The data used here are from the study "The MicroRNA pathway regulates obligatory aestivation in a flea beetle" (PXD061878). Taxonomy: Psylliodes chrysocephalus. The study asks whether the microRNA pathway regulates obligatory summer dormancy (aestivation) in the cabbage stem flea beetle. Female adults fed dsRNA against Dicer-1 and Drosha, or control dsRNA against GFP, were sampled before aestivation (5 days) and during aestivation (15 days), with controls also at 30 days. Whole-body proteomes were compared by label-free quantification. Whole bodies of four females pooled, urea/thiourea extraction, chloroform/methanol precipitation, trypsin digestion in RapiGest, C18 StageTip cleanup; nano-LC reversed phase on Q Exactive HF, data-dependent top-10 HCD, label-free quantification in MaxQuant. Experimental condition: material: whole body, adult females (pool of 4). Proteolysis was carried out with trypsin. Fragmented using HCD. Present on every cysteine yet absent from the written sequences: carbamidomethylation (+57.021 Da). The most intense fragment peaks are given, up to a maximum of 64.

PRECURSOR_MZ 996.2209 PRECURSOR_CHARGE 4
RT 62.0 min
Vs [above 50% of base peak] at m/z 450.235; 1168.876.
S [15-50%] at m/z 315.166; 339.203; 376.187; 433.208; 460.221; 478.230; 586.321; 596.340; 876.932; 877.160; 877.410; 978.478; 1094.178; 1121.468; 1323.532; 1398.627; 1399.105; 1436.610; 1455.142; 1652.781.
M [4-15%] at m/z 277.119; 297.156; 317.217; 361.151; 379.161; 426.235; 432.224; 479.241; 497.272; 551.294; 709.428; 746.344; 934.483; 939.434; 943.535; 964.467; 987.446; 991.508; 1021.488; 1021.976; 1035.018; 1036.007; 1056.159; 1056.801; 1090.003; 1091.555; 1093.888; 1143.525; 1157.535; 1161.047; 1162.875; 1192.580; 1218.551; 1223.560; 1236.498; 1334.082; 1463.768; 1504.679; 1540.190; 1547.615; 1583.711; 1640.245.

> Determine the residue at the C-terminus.
Lysine, K.

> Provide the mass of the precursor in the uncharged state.
The neutral mass is 3980.854 Da, from (m/z − 1.00728) × 4.

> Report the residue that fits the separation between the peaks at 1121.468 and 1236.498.
Peak-to-peak difference 115.030; matches aspartate (D), residue mass 115.027.

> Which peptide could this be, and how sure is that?
TGVGYPQLSAVIECADAAHGLQGHIISDGGCTCPGDVAK - high

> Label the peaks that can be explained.
y34(3+)	1168.876
a5	450.235
b5	478.230
y28(2+)	1455.142
y13	1323.532
b5-H2O	460.221
b4	315.166
y6	586.321
y11	1121.468
y14	1436.610
y27(2+)	1398.627
internal PQL	339.203
internal PQLSAV	596.340
y31(3+)	1056.159
y32(2+)	1640.245
y20(2+)	1021.488
y31(2+)	1583.711
y21(2+)	1090.003
y26(2+)	1334.082
internal PQLSA	497.272
y29(2+)	1504.679
y30(2+)	1540.190
y3	317.217
y12	1236.498
y7	746.344
y23(2+)	1161.047
b4-H2O	297.156
internal PQLS	426.235
y24(2+)	1218.551

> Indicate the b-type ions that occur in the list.
b4 and b5.

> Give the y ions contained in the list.
y3, y6, y7, y11, y12, y13, y14, y20, y21, y23, y24, y26, y27, y28, y29, y30, y31, y32 and y34.

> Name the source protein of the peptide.
GMP reductase (PSYICH_LOCUS10874, A0A9P0GF75), residues 192 to 230.